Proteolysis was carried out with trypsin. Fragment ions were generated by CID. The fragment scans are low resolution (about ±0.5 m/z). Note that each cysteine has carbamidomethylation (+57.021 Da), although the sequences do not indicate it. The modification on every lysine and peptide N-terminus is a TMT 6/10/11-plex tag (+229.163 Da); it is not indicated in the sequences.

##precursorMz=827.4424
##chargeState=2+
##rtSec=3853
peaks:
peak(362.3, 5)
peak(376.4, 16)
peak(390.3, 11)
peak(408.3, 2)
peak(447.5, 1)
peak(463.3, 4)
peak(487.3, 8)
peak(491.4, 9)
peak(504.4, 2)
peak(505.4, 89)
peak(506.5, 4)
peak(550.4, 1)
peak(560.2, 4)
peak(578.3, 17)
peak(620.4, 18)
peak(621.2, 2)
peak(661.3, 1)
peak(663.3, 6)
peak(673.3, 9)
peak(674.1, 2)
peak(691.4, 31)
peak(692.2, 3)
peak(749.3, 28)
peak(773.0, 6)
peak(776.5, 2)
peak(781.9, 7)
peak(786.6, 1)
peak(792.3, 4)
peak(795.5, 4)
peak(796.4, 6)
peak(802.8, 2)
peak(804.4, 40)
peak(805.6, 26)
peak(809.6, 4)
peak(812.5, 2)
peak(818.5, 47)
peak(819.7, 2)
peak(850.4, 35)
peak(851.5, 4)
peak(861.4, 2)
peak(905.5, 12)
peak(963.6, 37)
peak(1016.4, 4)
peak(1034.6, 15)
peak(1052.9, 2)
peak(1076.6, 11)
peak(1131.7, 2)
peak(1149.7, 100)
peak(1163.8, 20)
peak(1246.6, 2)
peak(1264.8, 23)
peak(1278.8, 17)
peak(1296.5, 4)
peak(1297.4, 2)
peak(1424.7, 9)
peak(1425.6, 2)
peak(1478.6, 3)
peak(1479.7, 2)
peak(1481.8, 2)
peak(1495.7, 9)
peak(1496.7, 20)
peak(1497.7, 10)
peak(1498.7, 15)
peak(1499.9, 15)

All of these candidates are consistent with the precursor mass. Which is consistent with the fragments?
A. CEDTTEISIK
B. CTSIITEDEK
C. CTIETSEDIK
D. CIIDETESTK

B fits best.

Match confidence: confident, 99%
Peak annotations:
  362.3 a1+
  376.4 y1+
  390.3 b1+
  463.3 a2+
  487.3 y2-H2O+
  491.4 b2+
  505.4 y2+
  506.5 y2+ 13C
  550.4 a3+
  560.2 b3-H2O+
  578.3 b3+
  620.4 y3+
  621.2 y3+ 13C
  663.3 a4+
  673.3 b4-H2O+
  674.1 b4-H2O+ 13C
  691.4 b4+
  692.2 b4+ 13C
  749.3 y4+
  804.4 b5+
  805.6 b5+ 13C
  818.5 prec-H2O++
  850.4 y5+
  851.5 y5+ 13C
  905.5 b6+
  963.6 y6+
  1016.4 b7-H2O+
  1034.6 b7+
  1076.6 y7+
  1149.7 b8+
  1163.8 y8+
  1246.6 y9-H2O+
  1264.8 y9+
  1278.8 b9+